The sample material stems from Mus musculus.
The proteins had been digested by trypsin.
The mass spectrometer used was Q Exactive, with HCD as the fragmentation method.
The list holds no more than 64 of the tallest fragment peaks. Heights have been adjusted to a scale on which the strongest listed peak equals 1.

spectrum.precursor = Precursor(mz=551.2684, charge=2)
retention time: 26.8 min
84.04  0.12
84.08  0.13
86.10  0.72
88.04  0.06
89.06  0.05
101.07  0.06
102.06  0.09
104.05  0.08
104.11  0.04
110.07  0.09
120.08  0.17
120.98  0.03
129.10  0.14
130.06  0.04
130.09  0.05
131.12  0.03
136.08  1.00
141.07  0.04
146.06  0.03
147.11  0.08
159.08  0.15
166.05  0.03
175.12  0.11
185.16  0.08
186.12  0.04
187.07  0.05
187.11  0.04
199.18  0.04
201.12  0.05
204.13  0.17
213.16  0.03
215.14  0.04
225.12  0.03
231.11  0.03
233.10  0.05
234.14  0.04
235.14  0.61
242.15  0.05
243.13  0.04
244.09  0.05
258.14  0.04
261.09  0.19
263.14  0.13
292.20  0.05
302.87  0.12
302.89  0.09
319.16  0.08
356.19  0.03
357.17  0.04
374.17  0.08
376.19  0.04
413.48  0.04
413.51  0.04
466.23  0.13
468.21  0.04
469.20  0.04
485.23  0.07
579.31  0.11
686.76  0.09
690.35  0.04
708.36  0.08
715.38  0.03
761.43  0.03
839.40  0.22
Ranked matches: {"YVMELFDGK": "99%"}
Formula: C51H76N10O15S; Calculated mass: 1100.5212 Da; Bonds covered: 7 of 8; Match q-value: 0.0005; Protein: Myomesin-1 (Myom1, Q62234); Protein positions: 1511-1519; Species: Mus musculus; Residues the ladder does not order: Y1-V2
Peak identities: 84.04: E-H2O immonium; 84.08: K-NH3 immonium; 86.10: L/I immonium; 88.04: D immonium; 102.06: E immonium; 104.05: M immonium; 120.08: F immonium; 129.10: y1-H2O; 130.09: y1-NH3; 136.08: Y immonium; 147.11: y1; 186.12: y2-H2O; 187.11: y2-NH3; 204.13: y2; 215.14: internal EL-CO; 225.12: internal EL-H2O; 233.10: internal ME-CO; 235.14: a2; 243.13: internal EL; 261.09: internal ME; 263.14: b2; 319.16: y3; 374.17: internal MEL; 376.19: internal LFD; 466.23: y4; 579.31: y5; 690.35: y6-H2O; 708.36: y6; 839.40: y7